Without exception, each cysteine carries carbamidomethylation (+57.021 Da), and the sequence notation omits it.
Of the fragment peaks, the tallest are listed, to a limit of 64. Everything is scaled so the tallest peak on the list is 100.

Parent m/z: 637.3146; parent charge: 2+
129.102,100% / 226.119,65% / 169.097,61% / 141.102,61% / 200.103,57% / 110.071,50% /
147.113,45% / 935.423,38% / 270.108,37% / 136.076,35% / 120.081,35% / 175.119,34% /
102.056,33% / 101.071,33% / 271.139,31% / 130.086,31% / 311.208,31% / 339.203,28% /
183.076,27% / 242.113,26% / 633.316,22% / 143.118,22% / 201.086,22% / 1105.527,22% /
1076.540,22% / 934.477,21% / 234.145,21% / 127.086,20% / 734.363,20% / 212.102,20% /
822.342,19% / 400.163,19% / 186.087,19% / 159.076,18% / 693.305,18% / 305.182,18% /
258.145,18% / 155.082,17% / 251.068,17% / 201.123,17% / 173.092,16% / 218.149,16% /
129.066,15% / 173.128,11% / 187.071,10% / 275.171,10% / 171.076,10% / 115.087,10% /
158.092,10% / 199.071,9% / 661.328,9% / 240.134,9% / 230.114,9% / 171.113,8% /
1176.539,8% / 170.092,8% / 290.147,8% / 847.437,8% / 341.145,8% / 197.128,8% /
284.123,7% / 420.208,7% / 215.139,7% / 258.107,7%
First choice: PAGLLESADDASK 99%
Chemical formula: C53H88N14O22
Calculated mass: 1272.6198 Da
Mass error: -4.0 ppm
Matched intensity: 41%
Backbone bonds with an ion: 9 of 12
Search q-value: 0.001
Protein: Uncharacterized protein (D9Q98_000173, A0A9D4Z1D9)
Species: Chlorella vulgaris
Precursor neutral mass: 1272.615 Da
Ions assigned:
147.11 y1
234.15 y2
305.18 y3
420.21 y4
693.31 y7
822.34 y8
935.42 y9
1105.53 y11
169.10 b2
226.12 b3
339.20 b4
129.10 y1-H2O
130.09 y1-NH3
141.10 a2
311.21 a4
102.06 imm. E

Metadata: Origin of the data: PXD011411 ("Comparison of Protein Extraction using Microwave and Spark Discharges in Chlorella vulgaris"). The origin of the sample is Chlorella vulgaris. Experimental condition: material: whole cells; treatment: spark discharge; extract: pellet; time: directly processed. The peptides result from digestion with trypsin. Instrument and fragmentation method: Q Exactive, HCD.